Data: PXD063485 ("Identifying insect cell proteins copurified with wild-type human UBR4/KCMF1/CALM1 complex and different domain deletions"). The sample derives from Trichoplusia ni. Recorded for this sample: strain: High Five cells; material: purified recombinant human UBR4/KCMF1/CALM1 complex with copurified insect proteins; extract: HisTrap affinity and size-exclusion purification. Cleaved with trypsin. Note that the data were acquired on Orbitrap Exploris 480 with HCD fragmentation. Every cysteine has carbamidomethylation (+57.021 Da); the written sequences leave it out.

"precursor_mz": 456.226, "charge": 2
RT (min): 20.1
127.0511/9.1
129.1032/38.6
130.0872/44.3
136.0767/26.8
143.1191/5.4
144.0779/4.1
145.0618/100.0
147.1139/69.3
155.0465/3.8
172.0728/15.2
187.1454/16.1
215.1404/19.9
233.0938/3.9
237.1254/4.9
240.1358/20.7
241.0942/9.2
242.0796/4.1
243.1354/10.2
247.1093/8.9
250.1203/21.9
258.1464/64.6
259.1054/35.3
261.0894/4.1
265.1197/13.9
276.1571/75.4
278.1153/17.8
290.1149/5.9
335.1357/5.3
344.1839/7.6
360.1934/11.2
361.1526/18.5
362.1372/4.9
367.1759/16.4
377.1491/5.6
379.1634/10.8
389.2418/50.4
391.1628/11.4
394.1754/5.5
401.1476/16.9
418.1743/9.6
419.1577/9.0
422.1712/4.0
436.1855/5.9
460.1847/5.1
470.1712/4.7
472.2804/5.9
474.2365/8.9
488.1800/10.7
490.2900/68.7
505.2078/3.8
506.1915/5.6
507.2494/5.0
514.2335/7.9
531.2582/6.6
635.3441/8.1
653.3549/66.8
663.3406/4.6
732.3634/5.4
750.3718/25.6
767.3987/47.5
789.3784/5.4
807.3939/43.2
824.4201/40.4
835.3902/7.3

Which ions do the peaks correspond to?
{"y1": 147.1139, "y2": 276.1571, "y3": 389.2418, "y4": 490.2900, "y5": 653.3549, "y6": 767.3987, "y7": 824.4201, "b2": 145.0618, "b3": 259.1054, "b4": 422.1712, "y1-H2O": 129.1032, "y1-NH3": 130.0872, "y2-H2O": 258.1464, "y4-H2O": 472.2804, "y5-H2O": 635.3441, "y6-NH3": 750.3718, "y7-NH3": 807.3939, "b2-H2O": 127.0511, "b3-H2O": 241.0942, "b3-NH3": 242.0796, "b5-H2O": 505.2078, "b5-NH3": 506.1915, "a4": 394.1754, "GN-CO internal": 144.0779, "GN internal": 172.0728, "TI-CO internal": 187.1454, "TI internal": 215.1404, "YT-CO internal": 237.1254, "IE internal": 243.1354, "YT-H2O internal": 247.1093, "NY-CO internal": 250.1203, "YT internal": 265.1197, "NY internal": 278.1153, "GNY internal": 335.1357, "TIE internal": 344.1839, "NYT-H2O internal": 361.1526, "NYT internal": 379.1634, "GNYT internal": 436.1855, "YTIE internal": 507.2494, "Imm-Y": 136.0767}

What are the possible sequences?
#1 SGNYTIEK [99%]

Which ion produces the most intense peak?
Ion b2 is the peak at m/z 145.0618: the first 2 residues (SG), charge 1+.